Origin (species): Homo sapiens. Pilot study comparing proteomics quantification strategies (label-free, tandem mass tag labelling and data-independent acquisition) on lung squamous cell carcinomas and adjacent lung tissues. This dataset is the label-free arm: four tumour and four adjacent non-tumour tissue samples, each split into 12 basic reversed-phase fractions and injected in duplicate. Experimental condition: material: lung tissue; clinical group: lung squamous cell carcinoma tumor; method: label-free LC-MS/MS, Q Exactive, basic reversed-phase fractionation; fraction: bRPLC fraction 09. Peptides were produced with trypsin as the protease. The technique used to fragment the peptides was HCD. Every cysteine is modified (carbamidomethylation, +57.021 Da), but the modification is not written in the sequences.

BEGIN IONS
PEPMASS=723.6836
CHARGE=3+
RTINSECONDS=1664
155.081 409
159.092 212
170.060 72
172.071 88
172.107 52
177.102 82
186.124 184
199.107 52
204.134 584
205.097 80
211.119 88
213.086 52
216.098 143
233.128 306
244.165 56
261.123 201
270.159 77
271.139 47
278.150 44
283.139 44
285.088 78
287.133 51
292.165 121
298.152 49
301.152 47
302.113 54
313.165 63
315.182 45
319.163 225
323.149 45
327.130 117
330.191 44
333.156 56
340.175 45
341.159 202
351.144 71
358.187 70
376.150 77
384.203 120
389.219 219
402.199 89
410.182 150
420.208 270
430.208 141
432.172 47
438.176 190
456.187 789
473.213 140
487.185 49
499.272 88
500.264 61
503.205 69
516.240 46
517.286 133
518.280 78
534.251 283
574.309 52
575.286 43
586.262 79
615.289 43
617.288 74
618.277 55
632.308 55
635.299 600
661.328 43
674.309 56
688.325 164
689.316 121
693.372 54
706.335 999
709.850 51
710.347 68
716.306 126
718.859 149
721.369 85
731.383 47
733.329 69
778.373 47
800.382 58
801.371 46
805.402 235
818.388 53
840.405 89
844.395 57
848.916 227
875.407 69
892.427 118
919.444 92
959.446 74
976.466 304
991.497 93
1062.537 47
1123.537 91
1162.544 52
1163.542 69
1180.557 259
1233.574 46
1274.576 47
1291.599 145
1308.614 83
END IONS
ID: (+43.01)-KWDPYKQGFGNVATNTDGK
Chance of being right: 0.99
Competing matches: none close
Mods: carbamylation on the N-terminus; Molecular formula: C96H141N27O31; Monoisotopic mass: 2168.0287 Da; Error: +0.1 ppm; Bond coverage: 16 of 18; Protein: Fibrinogen beta chain (FGB, P02675); Position in protein: 295-313; Species: Homo sapiens; Neutral mass: 2168.029 Da
What each peak is: 159.092 = imm(W); 172.071 = internal GN; 172.107 = b1; 177.102 = internal GF-CO; 186.124 = y2-H2O; 204.134 = y2; 205.097 = internal GF; 213.086 = internal DP; 216.098 = internal TN; 233.128 = internal PY-CO; 261.123 = internal PY; 271.139 = internal GNV; 287.133 = internal ATN; 292.165 = internal YK; 301.152 = y3-H2O; 302.113 = internal WD; 319.163 = y3; 330.191 = a2; 333.156 = internal QGF; 340.175 = b2-H2O; 341.159 = b2-NH3; 358.187 = b2; 376.150 = internal DPY; 389.219 = internal PYK; 402.199 = y4-H2O; 420.208 = y4; 432.172 = internal TNTD; 456.187 = b3-NH3; 473.213 = b3; 516.240 = y5-H2O; 534.251 = y5; 617.288 = y6-H2O; 618.277 = y6-NH3; 635.299 = y6; 674.309 = b11-NH3++; 688.325 = y7-H2O; 706.335 = y7; 709.850 = y14-H2O++; 710.347 = y14-NH3++; 716.306 = b5-NH3; 718.859 = y14++; 721.369 = internal PYKQGF; 733.329 = b5; 805.402 = y8; 840.405 = y16-NH3++; 844.395 = b6-NH3; 848.916 = y16++; 919.444 = y9; 959.446 = y10-NH3; 976.466 = y10; 1123.537 = y11; 1162.544 = y12-H2O; 1163.542 = y12-H2O isotope; 1180.557 = y12; 1233.574 = b10-NH3; 1291.599 = y13-NH3; 1308.614 = y13